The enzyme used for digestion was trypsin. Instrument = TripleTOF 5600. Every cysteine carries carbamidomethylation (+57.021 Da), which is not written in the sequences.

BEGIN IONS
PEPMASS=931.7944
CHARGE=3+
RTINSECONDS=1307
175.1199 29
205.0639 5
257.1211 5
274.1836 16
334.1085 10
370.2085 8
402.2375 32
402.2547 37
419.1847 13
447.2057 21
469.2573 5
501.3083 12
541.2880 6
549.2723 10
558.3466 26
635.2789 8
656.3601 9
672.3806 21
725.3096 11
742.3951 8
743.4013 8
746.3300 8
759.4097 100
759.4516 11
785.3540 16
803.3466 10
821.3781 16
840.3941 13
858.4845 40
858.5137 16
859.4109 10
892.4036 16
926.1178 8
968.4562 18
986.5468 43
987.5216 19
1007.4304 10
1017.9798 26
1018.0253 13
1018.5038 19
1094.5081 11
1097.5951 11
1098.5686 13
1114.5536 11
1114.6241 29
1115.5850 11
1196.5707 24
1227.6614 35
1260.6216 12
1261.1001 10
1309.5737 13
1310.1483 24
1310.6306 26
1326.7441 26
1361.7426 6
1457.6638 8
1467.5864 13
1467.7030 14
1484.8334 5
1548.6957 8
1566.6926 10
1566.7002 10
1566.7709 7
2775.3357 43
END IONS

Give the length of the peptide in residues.
Number of residues: 27.

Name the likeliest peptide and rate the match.
GM[Oxidation]EITSSVADSSQSAVLQQVSNGVQVR [0.99]

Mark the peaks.
y(1) 175.1199 | b(2) 205.0639 | y(2) 274.1836 | b(3) 334.1085 | LQQ internal 370.2085 | y(4) 501.3083 | y(5) 558.3466 | b(6) 635.2789 | y(6) 672.3806 | y(7)-17 742.3951 | y(7) 759.4097 | b(8)-18 803.3466 | b(8) 821.3781 | y(8) 858.4845 | b(9) 892.4036 | precursor-17(3+) 926.1178 | y(9) 986.5468 | b(10) 1007.4304 | y(22)-18(2+) 1114.5536 | y(11) 1227.6614 | b(13) 1309.5737 | y(12) 1326.7441 | y(14) 1484.8334 | b(16)-18 1548.6957 | b(16) 1566.6926

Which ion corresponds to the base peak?
Ion: y(7). m/z: 759.4097. Corresponds to the last 7 residues (SNGVQVR), charge 1+.

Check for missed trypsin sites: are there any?
Zero missed sites.